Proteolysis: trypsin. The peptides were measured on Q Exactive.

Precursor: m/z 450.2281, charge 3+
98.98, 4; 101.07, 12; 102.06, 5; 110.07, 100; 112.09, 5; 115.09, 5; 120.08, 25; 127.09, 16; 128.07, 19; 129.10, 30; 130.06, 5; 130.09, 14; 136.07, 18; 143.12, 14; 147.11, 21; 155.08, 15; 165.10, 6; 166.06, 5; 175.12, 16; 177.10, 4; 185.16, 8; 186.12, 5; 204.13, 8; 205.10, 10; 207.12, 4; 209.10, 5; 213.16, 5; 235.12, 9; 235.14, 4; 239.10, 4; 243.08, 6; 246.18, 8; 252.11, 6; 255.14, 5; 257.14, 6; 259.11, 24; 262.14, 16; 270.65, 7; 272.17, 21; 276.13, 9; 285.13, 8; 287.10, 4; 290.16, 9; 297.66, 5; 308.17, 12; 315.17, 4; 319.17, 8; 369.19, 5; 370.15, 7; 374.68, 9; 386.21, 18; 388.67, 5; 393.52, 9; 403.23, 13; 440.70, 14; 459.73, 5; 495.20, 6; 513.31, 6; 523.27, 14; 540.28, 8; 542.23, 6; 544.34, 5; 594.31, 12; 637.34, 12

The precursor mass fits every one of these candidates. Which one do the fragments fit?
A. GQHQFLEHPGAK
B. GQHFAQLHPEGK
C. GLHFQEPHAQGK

GLHFQEPHAQGK (C).

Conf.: 99%
Peak labels: y1 = 147.11, y2 = 204.13, y4 = 403.23, y5 = 540.28, y5++ = 270.65, y6 = 637.34, y6++ = 319.17, y10+++ = 393.52, b3 = 308.17, y1-H2O = 129.10, y1-NH3 = 130.09, y2-H2O = 186.12, y3-NH3 = 315.17, b3-H2O = 290.16, a2 = 143.12, internal PH-CO = 207.12, internal HA = 209.10, internal PH = 235.12, internal HF-CO = 257.14, internal FQ = 276.13, internal HF = 285.13, internal HFQE = 542.23, imm Q = 101.07, imm E = 102.06, imm H = 110.07, imm F = 120.08